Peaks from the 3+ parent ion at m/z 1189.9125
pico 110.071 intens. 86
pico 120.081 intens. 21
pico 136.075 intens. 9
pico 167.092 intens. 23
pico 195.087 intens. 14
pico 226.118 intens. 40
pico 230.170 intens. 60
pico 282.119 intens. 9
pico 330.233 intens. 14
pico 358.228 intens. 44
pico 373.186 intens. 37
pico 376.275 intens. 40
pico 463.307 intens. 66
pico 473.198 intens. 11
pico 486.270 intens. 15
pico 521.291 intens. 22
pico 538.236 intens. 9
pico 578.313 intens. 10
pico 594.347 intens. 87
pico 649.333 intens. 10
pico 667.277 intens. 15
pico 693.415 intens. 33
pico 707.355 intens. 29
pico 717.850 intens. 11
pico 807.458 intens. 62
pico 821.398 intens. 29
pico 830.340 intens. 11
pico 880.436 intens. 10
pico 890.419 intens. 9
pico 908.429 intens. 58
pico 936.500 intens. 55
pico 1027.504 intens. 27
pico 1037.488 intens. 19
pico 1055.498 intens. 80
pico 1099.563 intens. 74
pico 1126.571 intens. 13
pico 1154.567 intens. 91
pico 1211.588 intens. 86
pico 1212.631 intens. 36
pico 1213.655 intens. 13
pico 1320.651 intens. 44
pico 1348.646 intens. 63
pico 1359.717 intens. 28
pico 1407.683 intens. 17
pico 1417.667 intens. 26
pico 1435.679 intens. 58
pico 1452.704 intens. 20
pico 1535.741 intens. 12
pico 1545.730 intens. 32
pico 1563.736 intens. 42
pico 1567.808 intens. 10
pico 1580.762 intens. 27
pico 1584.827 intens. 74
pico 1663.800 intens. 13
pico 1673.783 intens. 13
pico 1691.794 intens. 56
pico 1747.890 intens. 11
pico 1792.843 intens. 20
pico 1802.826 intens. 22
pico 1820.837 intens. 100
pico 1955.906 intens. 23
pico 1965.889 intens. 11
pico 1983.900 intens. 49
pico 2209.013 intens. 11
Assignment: [TMT6plex]-QYGENSFVGHSQQEYPQFLYENVMSK[TMT6plex]
Posterior probability: 99%
Calculated monoisotopic mass: 3566.7182 Da
Bond coverage: 23 of 25
Precursor neutral mass: 3566.716 Da
Stretches of unproven order: P16-Q17, F18-L19
Fragment assignments: 376.275 is y1+ | 463.307 is y2+ | 594.347 is y3+ | 693.415 is y4+ | 807.458 is y5+ | 936.500 is y6+ | 1099.563 is y7+ | 1359.717 is y9+ | 1584.827 is y11+ | 1747.890 is y12+ | 358.228 is b1+ | 521.291 is b2+ | 578.313 is b3+ | 707.355 is b4+ | 821.398 is b5+ | 908.429 is b6+ | 1055.498 is b7+ | 1154.567 is b8+ | 1211.588 is b9+ | 1348.646 is b10+ | 1435.679 is b11+ | 1563.736 is b12+ | 1691.794 is b13+ | 1820.837 is b14+ | 1983.900 is b15+ | 2209.013 is b17+ | 1567.808 is y11-NH3+ | 890.419 is b6-H2O+ | 1037.488 is b7-H2O+ | 1417.667 is b11-H2O+ | 1545.730 is b12-H2O+ | 1673.783 is b13-H2O+ | 1802.826 is b14-H2O+ | 1965.889 is b15-H2O+ | 330.233 is a1+ | 880.436 is a6+ | 1027.504 is a7+ | 1126.571 is a8+ | 1320.651 is a10+ | 1407.683 is a11+ | 1535.741 is a12+ | 1663.800 is a13+ | 1792.843 is a14+ | 1955.906 is a15+ | 167.092 is int. GH-CO | 195.087 is int. GH | 226.118 is int. PQ | 282.119 is int. GHS | 373.186 is int. PQF | 473.198 is int. SQQE | 486.270 is int. PQFL | 649.333 is int. PQFLY | 110.071 is H immonium | 120.081 is F immonium | 136.075 is Y immonium | 230.170 is intact tag

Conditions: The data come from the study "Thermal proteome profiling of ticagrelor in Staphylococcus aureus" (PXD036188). The biological source of the sample is Staphylococcus aureus. Sample details: tmt mix: ticagrelor doses and temperatures (2D thermal proteome profiling). The digesting enzyme was trypsin. Tandem mass spectra were obtained on Q Exactive.